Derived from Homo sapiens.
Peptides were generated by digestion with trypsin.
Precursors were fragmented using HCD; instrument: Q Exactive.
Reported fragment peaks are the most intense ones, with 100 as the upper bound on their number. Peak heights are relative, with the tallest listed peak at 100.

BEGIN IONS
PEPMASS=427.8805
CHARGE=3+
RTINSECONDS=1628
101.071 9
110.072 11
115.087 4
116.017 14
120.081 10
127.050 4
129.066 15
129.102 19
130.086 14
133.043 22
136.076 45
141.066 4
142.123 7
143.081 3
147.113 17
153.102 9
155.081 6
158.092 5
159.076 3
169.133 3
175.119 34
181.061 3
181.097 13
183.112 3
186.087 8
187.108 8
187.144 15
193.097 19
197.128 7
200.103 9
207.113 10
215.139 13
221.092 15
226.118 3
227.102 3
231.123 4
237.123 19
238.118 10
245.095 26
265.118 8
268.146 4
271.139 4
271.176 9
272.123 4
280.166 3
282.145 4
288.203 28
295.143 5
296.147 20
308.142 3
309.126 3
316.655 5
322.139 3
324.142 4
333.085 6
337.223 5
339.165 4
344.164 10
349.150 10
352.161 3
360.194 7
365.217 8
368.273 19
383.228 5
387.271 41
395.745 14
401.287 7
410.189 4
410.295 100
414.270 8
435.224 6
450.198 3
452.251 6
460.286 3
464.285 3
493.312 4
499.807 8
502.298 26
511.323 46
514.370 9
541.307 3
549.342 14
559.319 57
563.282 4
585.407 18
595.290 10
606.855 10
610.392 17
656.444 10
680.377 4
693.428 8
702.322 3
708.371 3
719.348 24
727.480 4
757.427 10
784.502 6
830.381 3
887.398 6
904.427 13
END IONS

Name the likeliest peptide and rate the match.
- ITYGQC(+57.02)GDVLR, 99%

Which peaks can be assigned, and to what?
y1 = 175.119 | y2 = 288.203 | y3 = 387.271 | y4 = 502.298 | y5 = 559.319 | y5++ = 280.166 | y6 = 719.348 | y8 = 904.427 | b2 = 215.139 | b4 = 435.224 | b5 = 563.282 | y1-NH3 = 158.092 | y2-NH3 = 271.176 | y5-H2O = 541.307 | y6-NH3 = 702.322 | y7-NH3 = 830.381 | y8-NH3 = 887.398 | b2-H2O = 197.128 | b3-H2O = 360.194 | a2 = 187.144 | int(GDV) = 272.123 | int(TYG) = 322.139 | int(C(+57.02)GD) = 333.085 | int(YGQ) = 349.150 | int(TYGQ) = 450.198 | immonium Q = 101.071 | immonium C(cam) = 133.043 | immonium Y = 136.076

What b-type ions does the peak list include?
b2, b4 and b5.